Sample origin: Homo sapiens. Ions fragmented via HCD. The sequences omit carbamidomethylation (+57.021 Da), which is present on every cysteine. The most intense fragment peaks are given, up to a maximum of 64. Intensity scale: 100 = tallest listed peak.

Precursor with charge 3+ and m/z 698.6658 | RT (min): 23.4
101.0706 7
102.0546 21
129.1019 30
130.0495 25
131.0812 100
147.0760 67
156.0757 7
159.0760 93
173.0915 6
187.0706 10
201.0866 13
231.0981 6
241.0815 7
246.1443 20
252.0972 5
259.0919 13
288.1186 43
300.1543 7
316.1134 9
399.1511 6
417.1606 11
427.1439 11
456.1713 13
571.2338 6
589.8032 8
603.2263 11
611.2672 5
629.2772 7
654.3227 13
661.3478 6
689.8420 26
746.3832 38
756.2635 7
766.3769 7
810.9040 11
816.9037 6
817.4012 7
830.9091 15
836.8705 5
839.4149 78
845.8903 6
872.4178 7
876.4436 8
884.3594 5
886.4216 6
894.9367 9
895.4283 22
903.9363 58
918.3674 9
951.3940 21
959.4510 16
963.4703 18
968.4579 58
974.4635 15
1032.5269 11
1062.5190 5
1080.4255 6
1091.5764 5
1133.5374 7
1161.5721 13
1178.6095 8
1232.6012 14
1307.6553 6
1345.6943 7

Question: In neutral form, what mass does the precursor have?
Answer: Evaluating 3 × (m/z − 1.00728) gives 2092.976 Da.

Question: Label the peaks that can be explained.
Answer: [(101.0706, "immonium Q"), (102.0546, "immonium E"), (130.0495, "y(1)-NH3"), (131.0812, "a(2)"), (147.0760, "y(1)"), (159.0760, "b(2)"), (173.0915, "internal AE-CO"), (187.0706, "internal EG"), (201.0866, "internal AE"), (231.0981, "internal EE-CO"), (241.0815, "internal EE-H2O"), (246.1443, "y(2)"), (259.0919, "internal EE"), (288.1186, "b(3)"), (300.1543, "y(3)-NH3"), (316.1134, "internal EEG"), (399.1511, "b(4)-H2O"), (417.1606, "b(4)"), (456.1713, "b(5)-H2O"), (589.8032, "y(11) 2+"), (603.2263, "b(6)"), (654.3227, "y(12) 2+"), (661.3478, "y(6)"), (689.8420, "y(13) 2+"), (746.3832, "y(14) 2+"), (810.9040, "y(15) 2+"), (830.9091, "y(16)-NH3 2+"), (839.4149, "y(16) 2+"), (845.8903, "b(16) 2+"), (876.4436, "y(8)"), (894.9367, "y(17)-H2O 2+"), (895.4283, "y(17)-NH3 2+"), (903.9363, "y(17) 2+"), (959.4510, "y(18)-H2O 2+"), (963.4703, "y(9)"), (968.4579, "y(18) 2+"), (974.4635, "b(19) 2+"), (1091.5764, "y(10)"), (1161.5721, "y(11)-NH3"), (1178.6095, "y(11)")]

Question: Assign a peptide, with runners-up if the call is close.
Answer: SAEEGELAESKSSQKESAVQ 99%